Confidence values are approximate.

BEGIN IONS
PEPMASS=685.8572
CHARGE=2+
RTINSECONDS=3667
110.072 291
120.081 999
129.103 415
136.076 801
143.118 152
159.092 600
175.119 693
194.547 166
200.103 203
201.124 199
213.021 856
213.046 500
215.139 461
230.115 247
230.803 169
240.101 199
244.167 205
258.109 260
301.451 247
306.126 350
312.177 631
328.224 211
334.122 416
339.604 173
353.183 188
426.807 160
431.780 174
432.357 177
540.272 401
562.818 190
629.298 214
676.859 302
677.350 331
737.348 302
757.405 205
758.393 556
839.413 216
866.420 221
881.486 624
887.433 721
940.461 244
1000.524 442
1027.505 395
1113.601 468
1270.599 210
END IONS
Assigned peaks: {"175.119": "y1", "312.177": "y2", "758.393": "y6", "887.433": "y7", "1000.524": "y8", "1113.601": "y9", "258.109": "b2", "240.101": "b2-H2O", "353.183": "b3-H2O", "230.115": "a2", "676.859": "precursor-H2O++", "677.350": "precursor-NH3++", "110.072": "imm(H)", "120.081": "imm(F)"}
Suggested sequence: QELIEAFVEHR
Match confidence: 0.99
Other possibilities: none in contention
Chemical formula: C61H95N17O19
Bond coverage: 6 of 10
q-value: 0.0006
Measured neutral mass: 1369.700 Da
Residues the ladder does not order: Q1-E2, A6-E9

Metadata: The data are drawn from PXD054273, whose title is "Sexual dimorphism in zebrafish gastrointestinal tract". Biological source: Danio rerio. Proteins were proteolysed with trypsin. Run on Q Exactive HF, fragmented with HCD.